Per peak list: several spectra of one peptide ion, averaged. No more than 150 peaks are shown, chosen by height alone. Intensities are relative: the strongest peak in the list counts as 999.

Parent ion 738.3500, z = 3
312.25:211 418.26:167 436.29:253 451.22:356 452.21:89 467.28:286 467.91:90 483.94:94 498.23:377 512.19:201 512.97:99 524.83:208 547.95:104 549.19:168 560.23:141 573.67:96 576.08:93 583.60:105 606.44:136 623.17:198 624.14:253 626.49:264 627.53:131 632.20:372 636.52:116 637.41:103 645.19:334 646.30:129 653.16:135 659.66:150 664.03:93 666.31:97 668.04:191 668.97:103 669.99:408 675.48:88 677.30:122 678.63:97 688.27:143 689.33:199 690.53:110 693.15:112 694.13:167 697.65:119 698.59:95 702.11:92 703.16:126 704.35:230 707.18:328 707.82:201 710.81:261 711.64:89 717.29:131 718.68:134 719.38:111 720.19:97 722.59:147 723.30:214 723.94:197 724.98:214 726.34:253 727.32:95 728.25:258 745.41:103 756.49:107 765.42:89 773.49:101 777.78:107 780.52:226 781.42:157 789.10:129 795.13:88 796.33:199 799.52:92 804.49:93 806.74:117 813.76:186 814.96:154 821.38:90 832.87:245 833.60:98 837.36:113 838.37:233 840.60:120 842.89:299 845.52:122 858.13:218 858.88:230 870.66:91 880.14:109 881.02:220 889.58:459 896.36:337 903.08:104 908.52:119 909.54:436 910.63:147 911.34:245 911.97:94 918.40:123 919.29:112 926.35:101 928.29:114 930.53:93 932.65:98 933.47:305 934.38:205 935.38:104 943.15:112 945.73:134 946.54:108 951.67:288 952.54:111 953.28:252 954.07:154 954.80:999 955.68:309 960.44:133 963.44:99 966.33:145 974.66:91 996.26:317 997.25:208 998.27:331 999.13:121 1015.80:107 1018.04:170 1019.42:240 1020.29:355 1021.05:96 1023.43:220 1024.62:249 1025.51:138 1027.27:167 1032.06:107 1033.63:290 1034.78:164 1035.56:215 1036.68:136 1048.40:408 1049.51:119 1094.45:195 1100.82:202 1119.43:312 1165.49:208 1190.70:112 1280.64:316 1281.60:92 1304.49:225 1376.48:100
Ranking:
  [+304.2054]-MLGTMAGGAADC[+57.0215]QFWHR	confident
Monoisotopic mass: 2212.0283 Da
Assigned peaks:
- y_2, 312.25
- y_3, 498.23
- y_4, 645.19
- y_5, 773.49
- y_6, 933.47
- y_7, 1048.40
- y_8, 1119.43
- y_8^2+, 560.23
- y_11, 1304.49
- y_12^2+, 688.27
- y_14^2+, 804.49
- y_15^2+, 832.87
- y_16^2+, 889.58
- b_1, 436.29
- b_2, 549.19
- b_3, 606.44
- b_4, 707.18
- b_5, 838.37
- b_6, 909.54
- b_7, 966.33
- b_8, 1023.43
- b_8^2+, 512.19
- b_9, 1094.45
- b_9^2+, 547.95
- b_10, 1165.49
- b_11, 1280.64
- b_15^2+, 951.67
- b_16^2+, 1020.29
- y_4 isotope, 646.30
- b_6 isotope, 910.63
- y_6 isotope, 934.38
- y_7 isotope, 1049.51
- b_11 isotope, 1281.60

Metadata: The sample material stems from Arabidopsis thaliana. Fragmentation | CID. MS2 resolution: low (0.5 m/z tolerance).